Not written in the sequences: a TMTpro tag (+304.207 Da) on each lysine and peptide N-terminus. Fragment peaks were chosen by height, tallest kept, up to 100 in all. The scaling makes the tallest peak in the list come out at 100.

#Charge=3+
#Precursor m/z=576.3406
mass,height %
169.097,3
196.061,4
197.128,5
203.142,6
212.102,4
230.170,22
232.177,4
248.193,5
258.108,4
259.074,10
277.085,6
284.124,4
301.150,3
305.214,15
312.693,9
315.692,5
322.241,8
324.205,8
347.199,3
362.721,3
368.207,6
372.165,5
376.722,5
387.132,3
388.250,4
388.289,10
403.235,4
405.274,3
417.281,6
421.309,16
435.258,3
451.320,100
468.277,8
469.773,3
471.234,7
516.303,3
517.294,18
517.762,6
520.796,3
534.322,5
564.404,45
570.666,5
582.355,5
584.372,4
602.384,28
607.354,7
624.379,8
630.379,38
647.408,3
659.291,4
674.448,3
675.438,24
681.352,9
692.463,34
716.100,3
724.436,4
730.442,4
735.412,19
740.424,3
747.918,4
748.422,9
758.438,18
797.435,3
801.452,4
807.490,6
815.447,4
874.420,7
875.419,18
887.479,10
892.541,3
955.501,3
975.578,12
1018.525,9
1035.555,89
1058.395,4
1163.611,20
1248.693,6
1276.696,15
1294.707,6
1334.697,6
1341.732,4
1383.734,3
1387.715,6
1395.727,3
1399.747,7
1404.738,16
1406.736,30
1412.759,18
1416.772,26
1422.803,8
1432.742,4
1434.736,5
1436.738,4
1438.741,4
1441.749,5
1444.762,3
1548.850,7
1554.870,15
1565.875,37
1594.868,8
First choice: YRQPADQLK
How sure: 0.99
Modified residues: only the fixed ones
Molecular formula: C65[13C]14H129N17[15N]4O21
Calculated mass: 1726.0023 Da
Cleavages seen: 7 of 8
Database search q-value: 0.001
Measured neutral mass: 1726.000 Da
Annotation: 169.097 internal-PA, 284.124 internal-PAD, 305.214 tag ion, 312.693 b2++, 368.207 b3-NH3++, 376.722 b3++, 451.320 y1+, 468.277 b1+, 564.404 y2+, 570.666 parent-NH3+++, 607.354 b2-NH3+, 624.379 b2+, 630.379 y8++, 674.448 y3-H2O+, 675.438 y3-NH3+, 692.463 y3+, 724.436 a3+, 735.412 b3-NH3+, 807.490 y4+, 975.578 y6+, 1018.525 b6-NH3+, 1035.555 b6+, 1163.611 b7+, 1248.693 a8+, 1276.696 b8+

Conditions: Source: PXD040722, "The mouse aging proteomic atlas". Taxonomy: Mus musculus. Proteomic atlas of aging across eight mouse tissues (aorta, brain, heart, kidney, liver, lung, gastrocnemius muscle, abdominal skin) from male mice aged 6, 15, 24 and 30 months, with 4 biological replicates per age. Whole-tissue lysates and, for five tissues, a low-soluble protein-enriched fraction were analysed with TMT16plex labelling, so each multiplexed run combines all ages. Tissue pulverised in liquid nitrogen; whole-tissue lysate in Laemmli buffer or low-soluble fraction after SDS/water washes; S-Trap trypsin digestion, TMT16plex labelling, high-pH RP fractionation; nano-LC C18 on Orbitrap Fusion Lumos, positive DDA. Experimental condition: strain: C57BL/6J; genotype: wild type; mixed in run: ages 6, 15, 24 and 30 months. Digest: trypsin. The mass spectrometer used for acquisition was Orbitrap Fusion Lumos.